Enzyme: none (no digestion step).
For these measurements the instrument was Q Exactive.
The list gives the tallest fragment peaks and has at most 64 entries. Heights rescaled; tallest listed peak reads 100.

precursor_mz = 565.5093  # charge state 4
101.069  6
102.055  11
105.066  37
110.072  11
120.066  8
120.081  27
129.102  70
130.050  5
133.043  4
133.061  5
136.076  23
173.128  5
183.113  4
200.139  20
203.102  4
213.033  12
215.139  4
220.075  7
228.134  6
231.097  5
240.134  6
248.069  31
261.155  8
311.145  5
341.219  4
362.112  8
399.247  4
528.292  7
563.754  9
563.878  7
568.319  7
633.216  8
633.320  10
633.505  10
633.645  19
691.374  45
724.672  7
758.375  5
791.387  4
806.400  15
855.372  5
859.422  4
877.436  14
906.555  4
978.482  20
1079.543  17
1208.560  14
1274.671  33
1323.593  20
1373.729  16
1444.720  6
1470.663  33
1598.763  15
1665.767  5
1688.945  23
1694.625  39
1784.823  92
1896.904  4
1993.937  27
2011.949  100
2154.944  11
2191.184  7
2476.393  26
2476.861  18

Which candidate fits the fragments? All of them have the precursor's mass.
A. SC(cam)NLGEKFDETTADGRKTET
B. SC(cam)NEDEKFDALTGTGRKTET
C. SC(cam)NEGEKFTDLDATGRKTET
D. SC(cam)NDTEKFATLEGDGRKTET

A
The b and y ions that match come to 16 for A, 7 for B, 8 for C and 8 for D.

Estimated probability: 0.99
Fragment annotation:
y1-H2O 102.06
y1 120.07
immonium F 120.08
immonium C(cam) 133.04
int(NL-CO) 200.14
int(TT) 203.10
a2 220.08
int(NL) 228.13
y2-H2O 231.10
b2 248.07
b3 362.11
y17^3+ 633.32
y6 691.37
y19^3+ 724.67
y7 806.40
y8-H2O 859.42
y8 877.44
y9 978.48
y10 1079.54
y11 1208.56
y12 1323.59
y13 1470.66
y14 1598.76
y16 1784.82
y18-H2O 1993.94
y18 2011.95
y19-NH3 2154.94